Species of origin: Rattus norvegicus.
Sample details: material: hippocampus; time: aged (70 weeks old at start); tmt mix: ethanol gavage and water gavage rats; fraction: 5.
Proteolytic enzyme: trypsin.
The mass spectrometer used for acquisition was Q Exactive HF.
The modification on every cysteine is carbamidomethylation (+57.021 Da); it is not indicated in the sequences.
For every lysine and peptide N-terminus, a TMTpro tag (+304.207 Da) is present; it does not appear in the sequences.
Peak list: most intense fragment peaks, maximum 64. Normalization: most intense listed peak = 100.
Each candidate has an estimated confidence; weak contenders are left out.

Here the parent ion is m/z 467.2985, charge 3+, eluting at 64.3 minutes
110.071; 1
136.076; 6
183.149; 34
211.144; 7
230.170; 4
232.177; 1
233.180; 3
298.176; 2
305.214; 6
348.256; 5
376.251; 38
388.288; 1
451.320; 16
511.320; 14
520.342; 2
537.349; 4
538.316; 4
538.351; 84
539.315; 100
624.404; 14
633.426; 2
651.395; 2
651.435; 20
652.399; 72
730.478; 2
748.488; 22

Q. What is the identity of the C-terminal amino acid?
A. That is lysine (K).

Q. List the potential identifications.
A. AYIPISK (confidence 99%)

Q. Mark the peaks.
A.
y1 +K	451.32
y2 +S	538.35
y3 +I	651.44
y4 +P	748.49
b1 +A	376.25
b2 +Y	539.32
b3 +I	652.40
y2-H2O	520.34
y3-H2O	633.43
y4-H2O	730.48
a1	348.26
a2	511.32
a3	624.40
int IP-CO	183.15
int IP	211.14
int PIS	298.18
Imm-Y	136.08
cleaved tag	305.21

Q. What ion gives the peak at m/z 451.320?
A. At m/z 451.320: y1, corresponding to the last residue (K), charge 1+.

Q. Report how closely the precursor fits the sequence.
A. We calculate m/z 467.2983, so the error is +0.3 ppm.

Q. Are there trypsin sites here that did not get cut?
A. None were missed.